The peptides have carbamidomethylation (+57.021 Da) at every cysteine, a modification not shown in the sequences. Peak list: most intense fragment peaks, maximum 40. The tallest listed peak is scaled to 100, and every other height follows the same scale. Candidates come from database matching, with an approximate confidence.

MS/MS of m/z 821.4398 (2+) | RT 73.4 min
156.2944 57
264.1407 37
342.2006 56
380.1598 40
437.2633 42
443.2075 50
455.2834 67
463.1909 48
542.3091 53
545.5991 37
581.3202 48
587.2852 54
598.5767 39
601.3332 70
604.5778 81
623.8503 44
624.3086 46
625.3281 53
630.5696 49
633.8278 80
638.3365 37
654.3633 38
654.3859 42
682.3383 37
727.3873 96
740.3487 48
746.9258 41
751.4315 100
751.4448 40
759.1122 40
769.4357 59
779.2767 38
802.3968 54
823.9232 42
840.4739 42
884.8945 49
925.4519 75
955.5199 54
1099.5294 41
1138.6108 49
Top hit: EVILSGGAINSPQLLM
Estimated confidence: 0.85
Modified residues: none
Chemical formula: C72H124N18O23S
Monoisotopic mass: 1640.8807 Da
Error: -9.6 ppm
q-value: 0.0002
Measured neutral mass: 1640.865 Da
Stretches of unproven order: E1-I3, G6-A8, N10-S11, Q13-M16
Interpreted peaks: 342.2006 b3, 437.2633 b4-H2O, 455.2834 b4, 542.3091 b5, 581.3202 b6-H2O, 601.3332 y5, 638.3365 b7-H2O, 727.3873 b8, 802.3968 y7, 840.4739 b9, 1138.6108 b12

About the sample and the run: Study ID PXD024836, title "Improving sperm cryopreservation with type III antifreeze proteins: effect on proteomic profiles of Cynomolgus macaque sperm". Sample conditions: organism: Macaca fascicularis; material: sperm. Enzyme: trypsin. Instrument used: timsTOF Pro.